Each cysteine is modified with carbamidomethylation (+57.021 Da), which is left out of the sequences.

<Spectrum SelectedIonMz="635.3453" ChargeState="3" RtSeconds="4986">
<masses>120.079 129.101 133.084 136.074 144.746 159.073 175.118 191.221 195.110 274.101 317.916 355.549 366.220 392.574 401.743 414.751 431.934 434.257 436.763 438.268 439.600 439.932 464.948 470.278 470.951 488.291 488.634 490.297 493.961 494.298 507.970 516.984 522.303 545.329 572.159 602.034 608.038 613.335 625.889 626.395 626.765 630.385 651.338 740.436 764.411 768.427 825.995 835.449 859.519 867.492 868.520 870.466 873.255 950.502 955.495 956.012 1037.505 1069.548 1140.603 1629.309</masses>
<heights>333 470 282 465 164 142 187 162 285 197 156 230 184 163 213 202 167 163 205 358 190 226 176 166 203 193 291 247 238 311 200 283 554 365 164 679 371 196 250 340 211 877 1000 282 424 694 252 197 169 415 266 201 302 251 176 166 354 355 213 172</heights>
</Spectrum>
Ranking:
1) AQLREGLVSDAIESFIR	0.99
Mods: none; Elemental formula: C83H138N24O27; Calculated monoisotopic mass: 1903.0163 Da; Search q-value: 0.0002; Order not shown by the fragments: A1-L7, S14-I16
Peak labels: imm(F) (120.079); y1 (175.118); internal SDA (274.101); b8^2 (434.257); y4 (522.303); y5 (651.338); a7 (740.436); y6 (764.411); b7 (768.427); y7 (835.449); b8 (867.492); y8 (950.502); y9 (1037.505); b10 (1069.548); b11 (1140.603)

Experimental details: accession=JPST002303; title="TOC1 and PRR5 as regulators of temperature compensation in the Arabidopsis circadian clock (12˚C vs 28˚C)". The biological source of the sample is Arabidopsis thaliana. enzyme=trypsin. Tandem mass spectra were obtained on Orbitrap Exploris 480 by means of HCD fragmentation.